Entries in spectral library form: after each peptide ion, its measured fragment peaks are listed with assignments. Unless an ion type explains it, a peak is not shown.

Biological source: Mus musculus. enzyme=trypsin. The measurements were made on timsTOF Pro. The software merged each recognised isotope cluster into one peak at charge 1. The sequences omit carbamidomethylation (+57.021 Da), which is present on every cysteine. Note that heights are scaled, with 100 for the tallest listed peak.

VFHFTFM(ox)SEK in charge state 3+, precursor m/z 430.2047
257.139 39 int. FH-CO
285.133 100 int. FH
345.175 20 y3-H2O
363.185 39 y3
366.190 16 b3-H2O
384.201 51 b3
432.203 40 int. FHF
446.222 70 y4-CH4SO
510.221 81 y4
593.291 34 y5-CH4SO
614.306 32 b5-H2O
632.318 61 b5
657.287 69 y5
694.339 30 y6-CH4SO
758.338 65 y6
761.370 17 b6-H2O
841.409 85 y7-CH4SO
887.392 16 y7-H2O
905.404 44 y7
978.462 70 y8-CH4SO
1024.453 29 y8-H2O
1042.462 83 y8
1125.529 18 y9-CH4SO
1189.531 32 y9
Match confidence: confident, 99%